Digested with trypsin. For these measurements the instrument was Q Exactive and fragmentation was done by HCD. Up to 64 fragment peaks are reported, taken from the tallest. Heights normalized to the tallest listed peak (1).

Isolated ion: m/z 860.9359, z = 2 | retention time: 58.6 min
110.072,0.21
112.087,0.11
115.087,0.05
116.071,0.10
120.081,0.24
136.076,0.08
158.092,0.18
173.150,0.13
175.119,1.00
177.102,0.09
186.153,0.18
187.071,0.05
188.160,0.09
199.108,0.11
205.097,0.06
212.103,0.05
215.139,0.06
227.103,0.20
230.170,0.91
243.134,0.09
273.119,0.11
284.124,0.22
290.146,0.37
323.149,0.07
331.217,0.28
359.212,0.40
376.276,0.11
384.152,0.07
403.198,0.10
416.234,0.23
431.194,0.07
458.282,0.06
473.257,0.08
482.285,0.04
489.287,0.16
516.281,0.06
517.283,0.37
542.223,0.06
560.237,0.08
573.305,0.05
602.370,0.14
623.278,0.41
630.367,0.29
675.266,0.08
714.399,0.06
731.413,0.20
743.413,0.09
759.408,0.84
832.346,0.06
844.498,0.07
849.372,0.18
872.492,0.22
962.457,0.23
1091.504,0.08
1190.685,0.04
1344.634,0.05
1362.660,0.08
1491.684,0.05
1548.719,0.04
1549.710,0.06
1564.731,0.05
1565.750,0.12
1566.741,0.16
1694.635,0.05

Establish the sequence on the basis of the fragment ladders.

From precursor m/z 860.9359 and charge 2+, the neutral mass comes to 1719.857 Da.

y series, C-terminal end first, starting from the mass of water plus a proton (19.018):
y1 175.119: +156.101 = R
y2 290.146: +115.027 = D
y 623.278: +333.132 = a gap (could be F + W, or M(+15.99) + W, in either order)
y 849.372: +226.094 = a gap (could be E + P, in either order)
y 962.457: +113.085 = L/I
y 1091.504: +129.047 = E
y 1362.660: +271.156 = an unresolved gap
The gap from the last y ion to the whole peptide (MH+) is 358.20, which corresponds to E with the terminal +229.16

Beginning at a proton (1.007), read the b ions from the N-terminus:
b1 359.212: +358.205 = E with the terminal +229.16
b2 416.234: +57.022 = G
b3 517.283: +101.049 = T
b4 630.367: +113.084 = L/I
b5 759.408: +129.041 = E
b6 872.492: +113.084 = L/I

From these steps alone: (tmt)-EGTLEL[226.094 Da][333.132 Da]DR. Read L as L or I.

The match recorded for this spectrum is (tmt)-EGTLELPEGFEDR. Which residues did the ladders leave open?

The gap of 226.094 is PE, calculated 226.095.
The gap of 333.132 is GFE, calculated 333.132.
The peptide's calculated mass is 1719.852 Da.

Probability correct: 0.99
Interpreted peaks:
112.087: immonium R-NH3
120.081: immonium F
158.092: y1-NH3
175.119: y1
177.102: int. GF-CO
187.071: int. EG
199.108: int. PE-CO
205.097: int. GF
215.139: int. TL
227.103: int. PE
230.170: whole tag
243.134: int. LE
273.119: y2-NH3
284.124: int. PEG
290.146: y2
331.217: a1
359.212: b1
416.234: b2
431.194: int. PEGF
489.287: a3
517.283: b3
560.237: int. PEGFE
602.370: a4
623.278: y5
630.367: b4
675.266: int. PEGFED
731.413: a5
759.408: b5
832.346: y7-NH3
844.498: a6
849.372: y7
872.492: b6
962.457: y8
1091.504: y9
1344.634: y12-H2O
1362.660: y12